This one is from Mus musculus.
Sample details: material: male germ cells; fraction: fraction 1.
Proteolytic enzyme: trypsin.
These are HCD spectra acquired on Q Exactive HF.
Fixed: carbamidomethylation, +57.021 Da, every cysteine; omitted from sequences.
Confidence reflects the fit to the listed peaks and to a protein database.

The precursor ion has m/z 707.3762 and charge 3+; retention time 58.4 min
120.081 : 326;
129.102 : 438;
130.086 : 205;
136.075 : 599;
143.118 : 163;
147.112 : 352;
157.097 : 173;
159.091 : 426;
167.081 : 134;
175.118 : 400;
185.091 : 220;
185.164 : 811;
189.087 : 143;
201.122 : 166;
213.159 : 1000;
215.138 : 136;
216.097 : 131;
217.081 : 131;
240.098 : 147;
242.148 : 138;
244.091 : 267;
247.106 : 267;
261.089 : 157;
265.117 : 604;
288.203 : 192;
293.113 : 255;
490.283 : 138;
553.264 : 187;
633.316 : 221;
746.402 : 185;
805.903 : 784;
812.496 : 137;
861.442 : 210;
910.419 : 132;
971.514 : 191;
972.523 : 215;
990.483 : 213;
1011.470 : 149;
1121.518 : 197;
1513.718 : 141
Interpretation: VIIPSPPKDDSPQLSEELR - 0.90
Monoisotopic mass: 2119.1161 Da
Mass error: -4.4 ppm
Intensity explained: 38%
Bonds covered: 7 of 18
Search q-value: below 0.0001
Measured neutral mass: 2119.107 Da
Order not shown by the fragments: V1-I2, I3-S5, P6-S11, P12-Q13, S15-E17
Assigned peaks: 213.159 b2; 185.164 a2; 805.903 y14^2; 175.118 y1; 633.316 y5; 972.523 y8+i; 288.203 y2; 971.514 y8; 553.264 int PPKDD; 746.402 y6